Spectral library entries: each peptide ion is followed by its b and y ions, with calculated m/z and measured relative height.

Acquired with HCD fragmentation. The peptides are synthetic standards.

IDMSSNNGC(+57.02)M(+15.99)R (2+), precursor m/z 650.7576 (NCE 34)
175.119=16 [y1]
229.118=100 [b2]
322.154=8 [y2]
360.159=13 [b3]
447.191=5 [b4]
539.206=9 [y4]

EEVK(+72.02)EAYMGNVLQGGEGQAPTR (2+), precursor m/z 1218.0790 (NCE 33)
175.119=16 [y1]
259.092=17 [b2]
358.161=6 [b3]
373.219=36 [y3]
444.257=19 [y4]
558.277=10 [b4]
629.337=31 [y6]
687.320=8 [b5]
758.357=19 [b6]
815.401=9 [y8]
872.422=64 [y9]
921.420=11 [b7]
1000.481=38 [y10]
1113.565=71 [y11]
1212.633=27 [y12]
1322.593=5 [b11]
1326.676=17 [y13]
1383.698=100 [y14]
1514.738=65 [y15]
1677.779=43 [b15]
1677.801=43 [y16]
1748.839=24 [y17]
1877.881=18 [y18]

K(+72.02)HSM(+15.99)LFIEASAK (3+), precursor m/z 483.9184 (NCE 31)
147.113=53 [y1]
218.150=25 [y2]
286.628=21 [b4 2+]
305.182=31 [y3]
309.676=1 [y6 2+]
338.182=37 [b2]
376.219=29 [y4]
505.262=54 [y5]
572.250=50 [b4]
618.346=100 [y6]
685.334=53 [b5]
765.414=11 [y7]
832.402=22 [b6]
878.498=1 [y8]
945.486=3 [b7]

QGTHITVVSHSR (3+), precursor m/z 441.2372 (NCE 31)
175.119=11 [y1]
186.087=2 [b2]
200.109=22 [y3 2+]
243.625=24 [y4 2+]
262.151=19 [y2]
287.135=1 [b3]
293.159=13 [y5 2+]
319.666=3 [b6 2+]
342.693=5 [y6 2+]
393.217=7 [y7 2+]
399.210=24 [y3]
424.194=8 [b4]
449.759=4 [y8 2+]
462.251=1 [b9 2+]
486.242=100 [y4]
518.288=4 [y9 2+]
530.780=1 [b10 2+]
537.278=2 [b5]
568.812=1 [y10 2+]
574.296=1 [b11 2+]
585.310=51 [y5]
597.323=3 [y11 2+]
638.326=3 [b6]
684.379=20 [y6]
737.394=7 [b7]
785.426=25 [y7]
898.510=4 [y8]
1035.569=1 [y9]

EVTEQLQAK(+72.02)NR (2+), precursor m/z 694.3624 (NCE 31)
175.119=56 [y1]
229.118=59 [b2]
289.162=21 [y2]
330.166=50 [b3]
459.209=7 [b4]
489.278=14 [y3]
560.315=43 [y4]
587.267=16 [b5]
688.374=100 [y5]
700.351=9 [b6]
801.458=40 [y6]
899.447=13 [b8]
929.516=26 [y7]
1058.559=24 [y8]
1159.607=35 [y9]

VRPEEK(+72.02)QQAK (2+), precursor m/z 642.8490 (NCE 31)
147.113=100 [y1]
218.150=84 [y2]
256.177=85 [b2]
306.161=2 [b5 2+]
346.208=31 [y3]
353.230=1 [b3]
402.217=1 [y6 2+]
406.219=19 [b6 2+]
474.267=13 [y4]
482.272=11 [b4]
515.264=16 [y8 2+]
534.278=7 [b8 2+]
569.796=4 [b9 2+]
593.315=5 [y9 2+]
611.315=17 [b5]
674.383=10 [y5]
803.426=7 [y6]
811.431=14 [b6]
939.489=13 [b7]
1029.521=26 [y8]
1067.548=13 [b8]
1138.585=8 [b9]